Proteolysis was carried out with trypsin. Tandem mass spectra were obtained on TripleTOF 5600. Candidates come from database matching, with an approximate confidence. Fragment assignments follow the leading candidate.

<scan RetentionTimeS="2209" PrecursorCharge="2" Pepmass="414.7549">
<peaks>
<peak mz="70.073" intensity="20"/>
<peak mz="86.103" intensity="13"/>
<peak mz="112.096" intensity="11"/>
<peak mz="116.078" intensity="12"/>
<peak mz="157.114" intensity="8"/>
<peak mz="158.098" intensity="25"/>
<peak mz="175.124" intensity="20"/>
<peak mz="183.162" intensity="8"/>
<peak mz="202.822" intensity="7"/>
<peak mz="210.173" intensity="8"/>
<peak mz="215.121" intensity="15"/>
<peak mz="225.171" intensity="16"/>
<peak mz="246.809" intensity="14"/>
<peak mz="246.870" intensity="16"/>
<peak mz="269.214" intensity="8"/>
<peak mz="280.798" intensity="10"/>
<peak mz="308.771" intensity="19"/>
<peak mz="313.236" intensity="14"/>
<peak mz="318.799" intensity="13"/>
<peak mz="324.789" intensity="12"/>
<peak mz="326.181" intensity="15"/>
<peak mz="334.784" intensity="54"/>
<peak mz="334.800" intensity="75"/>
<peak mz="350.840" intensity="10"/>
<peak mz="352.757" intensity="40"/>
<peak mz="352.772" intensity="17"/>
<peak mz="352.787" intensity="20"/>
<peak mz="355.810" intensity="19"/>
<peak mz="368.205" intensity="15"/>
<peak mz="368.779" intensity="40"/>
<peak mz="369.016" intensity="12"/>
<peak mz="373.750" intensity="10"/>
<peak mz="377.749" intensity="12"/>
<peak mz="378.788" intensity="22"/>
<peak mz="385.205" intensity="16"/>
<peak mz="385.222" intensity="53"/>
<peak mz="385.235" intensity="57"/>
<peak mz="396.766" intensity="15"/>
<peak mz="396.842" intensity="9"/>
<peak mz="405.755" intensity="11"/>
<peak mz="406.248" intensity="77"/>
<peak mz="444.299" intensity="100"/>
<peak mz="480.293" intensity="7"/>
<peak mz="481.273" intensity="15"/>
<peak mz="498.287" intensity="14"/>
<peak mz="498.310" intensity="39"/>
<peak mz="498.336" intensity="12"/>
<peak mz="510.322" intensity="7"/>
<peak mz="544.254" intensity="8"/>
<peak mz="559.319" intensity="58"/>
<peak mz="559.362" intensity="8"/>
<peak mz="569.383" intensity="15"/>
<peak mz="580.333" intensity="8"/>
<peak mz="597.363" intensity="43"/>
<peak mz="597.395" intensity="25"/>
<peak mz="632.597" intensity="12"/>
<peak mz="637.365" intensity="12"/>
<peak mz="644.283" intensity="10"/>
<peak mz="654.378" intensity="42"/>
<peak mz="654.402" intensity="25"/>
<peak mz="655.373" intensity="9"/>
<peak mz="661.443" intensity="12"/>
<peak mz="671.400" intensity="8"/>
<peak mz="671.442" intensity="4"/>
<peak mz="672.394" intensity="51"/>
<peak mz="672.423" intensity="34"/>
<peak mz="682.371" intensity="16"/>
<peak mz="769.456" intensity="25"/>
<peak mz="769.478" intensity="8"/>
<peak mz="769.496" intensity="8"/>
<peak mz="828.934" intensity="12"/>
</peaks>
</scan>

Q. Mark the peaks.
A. 175.124 [y1+], 444.299 [y4+], 559.319 [y5+], 672.394 [y6+], 385.222 [b3+], 498.310 [b4+], 597.363 [b5+], 654.402 [b6+], 158.098 [y1-NH3+], 215.121 [y2-NH3+], 655.373 [y6-NH3+], 368.205 [b3-NH3+], 480.293 [b4-H2O+], 481.273 [b4-NH3+], 580.333 [b5-NH3+], 637.365 [b6-NH3+], 569.383 [a5+], 405.755 [precursor-H2O++], 406.248 [precursor-NH3++]

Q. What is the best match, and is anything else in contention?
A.
#1 RLDLVGR (confidence 0.99)

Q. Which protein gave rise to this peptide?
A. Uncharacterized protein (FJT64_015265, A0A6A4X3K0), residues 461 to 467; number of other genes with the same peptide: 1.

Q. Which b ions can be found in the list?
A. b3, b4, b5 and b6.

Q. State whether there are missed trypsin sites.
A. Cleavage was missed after R1, for a total of 1.

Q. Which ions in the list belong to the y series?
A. y1, y4, y5 and y6.